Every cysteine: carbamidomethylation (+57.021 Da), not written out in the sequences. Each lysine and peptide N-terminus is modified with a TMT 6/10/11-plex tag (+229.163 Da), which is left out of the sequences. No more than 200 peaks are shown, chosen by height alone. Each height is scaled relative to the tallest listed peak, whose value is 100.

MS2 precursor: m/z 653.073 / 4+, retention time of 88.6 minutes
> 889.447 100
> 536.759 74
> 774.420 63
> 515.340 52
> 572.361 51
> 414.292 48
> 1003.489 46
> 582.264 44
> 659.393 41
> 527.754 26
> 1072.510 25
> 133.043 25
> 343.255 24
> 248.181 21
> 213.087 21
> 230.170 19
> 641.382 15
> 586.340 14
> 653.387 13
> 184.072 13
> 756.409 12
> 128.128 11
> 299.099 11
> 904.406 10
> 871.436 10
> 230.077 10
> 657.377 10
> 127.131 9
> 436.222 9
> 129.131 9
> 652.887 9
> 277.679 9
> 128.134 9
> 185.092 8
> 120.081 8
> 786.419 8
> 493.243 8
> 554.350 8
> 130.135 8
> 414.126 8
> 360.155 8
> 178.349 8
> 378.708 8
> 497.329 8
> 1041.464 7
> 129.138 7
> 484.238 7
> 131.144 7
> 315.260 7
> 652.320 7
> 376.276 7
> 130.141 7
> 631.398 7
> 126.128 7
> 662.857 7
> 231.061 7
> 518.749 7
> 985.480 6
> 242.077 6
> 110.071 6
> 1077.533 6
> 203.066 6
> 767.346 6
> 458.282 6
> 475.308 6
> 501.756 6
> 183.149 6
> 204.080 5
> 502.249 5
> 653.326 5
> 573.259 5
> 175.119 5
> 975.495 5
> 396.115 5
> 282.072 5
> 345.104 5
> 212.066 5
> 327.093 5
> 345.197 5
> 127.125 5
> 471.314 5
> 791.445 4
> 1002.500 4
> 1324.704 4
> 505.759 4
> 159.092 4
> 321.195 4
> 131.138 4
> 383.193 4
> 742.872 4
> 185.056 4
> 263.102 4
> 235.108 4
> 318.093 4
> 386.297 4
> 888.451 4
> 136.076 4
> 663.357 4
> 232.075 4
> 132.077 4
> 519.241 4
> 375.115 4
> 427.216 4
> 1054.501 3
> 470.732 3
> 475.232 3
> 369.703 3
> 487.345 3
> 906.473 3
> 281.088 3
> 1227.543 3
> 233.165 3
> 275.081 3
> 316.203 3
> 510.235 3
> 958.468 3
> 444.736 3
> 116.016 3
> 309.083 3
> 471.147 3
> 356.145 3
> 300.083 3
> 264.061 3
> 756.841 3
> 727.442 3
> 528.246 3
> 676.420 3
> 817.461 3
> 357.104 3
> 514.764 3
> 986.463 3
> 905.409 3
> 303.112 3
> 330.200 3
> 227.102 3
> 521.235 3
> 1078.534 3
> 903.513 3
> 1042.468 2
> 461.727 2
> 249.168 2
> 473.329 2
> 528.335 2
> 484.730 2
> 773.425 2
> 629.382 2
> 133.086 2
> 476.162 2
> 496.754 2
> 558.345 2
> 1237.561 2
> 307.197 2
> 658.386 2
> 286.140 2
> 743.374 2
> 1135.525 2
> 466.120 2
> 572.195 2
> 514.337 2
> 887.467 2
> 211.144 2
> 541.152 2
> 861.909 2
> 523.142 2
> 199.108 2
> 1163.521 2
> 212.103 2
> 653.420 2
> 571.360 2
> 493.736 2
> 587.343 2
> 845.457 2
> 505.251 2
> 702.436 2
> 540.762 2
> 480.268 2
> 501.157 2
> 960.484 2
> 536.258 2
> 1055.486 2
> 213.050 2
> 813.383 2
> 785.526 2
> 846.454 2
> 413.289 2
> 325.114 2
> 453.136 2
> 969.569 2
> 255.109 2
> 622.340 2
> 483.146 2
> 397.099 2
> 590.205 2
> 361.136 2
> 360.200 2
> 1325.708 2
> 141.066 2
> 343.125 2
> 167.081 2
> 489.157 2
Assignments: whole tag 230.170, b3 586.340, reporter 128.128, y7 904.406, b4 657.377, reporter 127.131, reporter 129.131, reporter 128.134, immonium F 120.081, b5 786.419, reporter 130.135, y8 1041.464, reporter 129.138, reporter 131.144, reporter 130.141, reporter 126.128, immonium H 110.071, y6 767.346, b2 458.282, y1 175.119, b1 345.197, reporter 127.125, immonium W 159.092, reporter 131.138, y9 1227.543, y12^2 756.841, y7 iso1 905.409, y8^2 521.235, y8 iso1 1042.468, a4 629.382, a3 558.345, b4 iso1 658.386, b6 887.467, y14^2 861.909, b3 iso1 587.343, y4 505.251, y13^2 813.383
Possible peptides:
  DLQAETPLGDLWHHDFWGSR	good, 90%
Molecular formula: C116[13C]4H170N31[15N]O34 | Theoretical neutral mass: 2608.2662 Da | Bond coverage: 14 of 19 | Protein: Protein O-mannosyl-transferase TMTC4 (TMTC4, Q5T4D3) | Position in protein: 55-74 | Precursor neutral mass: 2608.263 Da

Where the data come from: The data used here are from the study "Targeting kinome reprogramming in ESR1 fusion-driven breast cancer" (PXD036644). Species listed for the study: Homo sapiens and Mus musculus. The study profiles proteome, phosphoproteome and enriched kinome of estrogen receptor-positive breast cancer patient-derived xenograft tumors, including ESR1 fusion-driven models, to find kinase reprogramming that could be targeted. Tumors were compared in multiplexed TMT experiments with deep fractionation and by targeted kinobead assays. Experimental condition: material: patient-derived xenograft tumor; clinical group: ER-positive breast cancer; fraction: 05. Proteolysis: trypsin. Mass spectrometer LTQ Orbitrap, fragmentation HCD.